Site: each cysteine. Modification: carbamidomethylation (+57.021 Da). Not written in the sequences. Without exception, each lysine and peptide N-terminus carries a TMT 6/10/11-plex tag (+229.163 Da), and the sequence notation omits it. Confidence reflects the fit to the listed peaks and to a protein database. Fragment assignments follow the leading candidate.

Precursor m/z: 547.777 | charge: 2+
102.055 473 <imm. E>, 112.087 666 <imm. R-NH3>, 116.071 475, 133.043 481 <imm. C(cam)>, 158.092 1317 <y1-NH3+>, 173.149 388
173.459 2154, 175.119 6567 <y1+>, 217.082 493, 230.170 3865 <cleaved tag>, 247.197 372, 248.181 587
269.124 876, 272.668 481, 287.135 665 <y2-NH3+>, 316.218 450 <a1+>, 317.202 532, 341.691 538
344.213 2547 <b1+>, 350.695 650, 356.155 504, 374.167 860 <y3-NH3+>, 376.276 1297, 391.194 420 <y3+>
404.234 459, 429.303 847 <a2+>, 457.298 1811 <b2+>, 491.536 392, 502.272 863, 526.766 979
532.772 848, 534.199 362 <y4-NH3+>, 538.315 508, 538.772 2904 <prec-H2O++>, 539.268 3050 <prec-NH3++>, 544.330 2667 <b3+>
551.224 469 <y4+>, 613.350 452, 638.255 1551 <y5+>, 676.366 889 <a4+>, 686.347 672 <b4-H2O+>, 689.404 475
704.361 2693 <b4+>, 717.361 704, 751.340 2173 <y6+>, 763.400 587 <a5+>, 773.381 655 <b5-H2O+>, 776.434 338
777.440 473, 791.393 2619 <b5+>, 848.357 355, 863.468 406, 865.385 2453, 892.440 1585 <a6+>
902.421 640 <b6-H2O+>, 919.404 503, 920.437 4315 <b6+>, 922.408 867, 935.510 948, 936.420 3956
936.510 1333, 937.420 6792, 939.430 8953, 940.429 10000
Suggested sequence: NLSCSER
Conf.: 0.99
Mods: only the fixed ones
Elemental formula: C40[13C]4H76N13[15N]O16S
Calculated monoisotopic mass: 1093.5389 Da
Share of listed intensity explained: 48%
Bonds covered: 6 of 6
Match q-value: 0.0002
From protein: Meiosis-specific nuclear structural protein 1 (MNS1, Q8NEH6)
Position in protein: 7-13
Order not shown by the fragments: none

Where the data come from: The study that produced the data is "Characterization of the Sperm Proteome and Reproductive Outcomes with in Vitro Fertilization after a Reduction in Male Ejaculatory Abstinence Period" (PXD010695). Sample from Homo sapiens. Proteins were proteolysed with trypsin. Instrument: Orbitrap Fusion; fragmentation: HCD.